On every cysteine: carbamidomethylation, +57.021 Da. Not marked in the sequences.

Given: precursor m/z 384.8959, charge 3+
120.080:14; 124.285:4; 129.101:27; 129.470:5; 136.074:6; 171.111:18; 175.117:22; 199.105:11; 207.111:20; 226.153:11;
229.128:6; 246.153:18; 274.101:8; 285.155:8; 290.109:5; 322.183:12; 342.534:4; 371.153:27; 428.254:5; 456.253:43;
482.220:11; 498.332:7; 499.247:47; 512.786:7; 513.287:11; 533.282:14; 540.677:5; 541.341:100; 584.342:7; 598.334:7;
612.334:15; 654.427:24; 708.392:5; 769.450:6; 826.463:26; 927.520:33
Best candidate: KPTGDILS(-h2o)IAR, 0.85
PTMs: dehydration on S8
Calculated monoisotopic mass: 1151.6663 Da
Precursor neutral mass: 1151.666 Da
Residues whose order the peaks leave open: S8-I9
Annotated peaks:
175.117 y1
246.153 y2
428.254 y4
541.341 y5
654.427 y6
769.450 y7
826.463 y8
927.520 y9
512.786 y10^2
226.153 b2
499.247 b5
612.334 b6
229.128 y2-NH3
482.220 b5-NH3
708.392 b7-NH3
171.111 PT-CO internal
199.105 PT internal
274.101 TGD internal
371.153 PTGD internal

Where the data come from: The sample was digested using trypsin. MS instrument: Orbitrap Exploris 480 | fragmentation: HCD.